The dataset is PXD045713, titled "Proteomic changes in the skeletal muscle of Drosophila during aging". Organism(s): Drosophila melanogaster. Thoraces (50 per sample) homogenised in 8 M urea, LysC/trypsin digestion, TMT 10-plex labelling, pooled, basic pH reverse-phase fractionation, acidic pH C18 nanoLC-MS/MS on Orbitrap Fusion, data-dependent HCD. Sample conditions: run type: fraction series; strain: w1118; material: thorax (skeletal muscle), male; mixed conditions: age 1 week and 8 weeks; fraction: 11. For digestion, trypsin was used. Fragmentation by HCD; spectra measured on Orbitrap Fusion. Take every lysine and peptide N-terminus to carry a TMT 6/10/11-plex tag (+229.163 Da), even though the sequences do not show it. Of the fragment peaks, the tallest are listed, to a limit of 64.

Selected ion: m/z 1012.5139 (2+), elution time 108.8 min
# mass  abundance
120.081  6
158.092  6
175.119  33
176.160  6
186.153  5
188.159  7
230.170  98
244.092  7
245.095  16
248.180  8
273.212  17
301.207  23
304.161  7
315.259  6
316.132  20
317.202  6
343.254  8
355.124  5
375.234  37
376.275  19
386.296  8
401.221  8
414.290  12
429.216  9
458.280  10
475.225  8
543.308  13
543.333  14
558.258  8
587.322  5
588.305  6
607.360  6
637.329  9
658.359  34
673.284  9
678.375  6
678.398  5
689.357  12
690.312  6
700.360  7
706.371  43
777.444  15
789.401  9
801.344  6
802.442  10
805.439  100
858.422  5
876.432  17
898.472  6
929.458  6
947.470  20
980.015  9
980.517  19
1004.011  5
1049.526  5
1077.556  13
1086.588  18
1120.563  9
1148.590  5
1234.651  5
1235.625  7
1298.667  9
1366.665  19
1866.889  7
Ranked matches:
#1 ALEDMSAPLTEFDSIR | secure, 99%
Chemical formula: C85[13C]4H143N20[15N]O30S
Calculated mass: 2023.0135 Da
Mass error: -0.1 ppm
Cleavages seen: 10 of 15
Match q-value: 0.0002
From protein: Protein bark beetle (bark, M9NDE3)
Order not fixed by the main ion series: P8-E11, F12-D13, S14-I15
Assigned peaks: 175.119 is y1; 375.234 is y3; 637.329 is y5; 1077.556 is y9; 1148.590 is y10; 1235.625 is y11; 1366.665 is y12; 301.207 is b1; 414.290 is b2; 543.333 is b3; 658.359 is b4; 789.401 is b5; 876.432 is b6; 947.470 is b7; 158.092 is y1-NH3; 858.422 is b6-H2O; 929.458 is b7-H2O; 273.212 is a1; 386.296 is a2; 588.305 is internal-PLTEF; 120.081 is immonium F; 230.170 is whole tag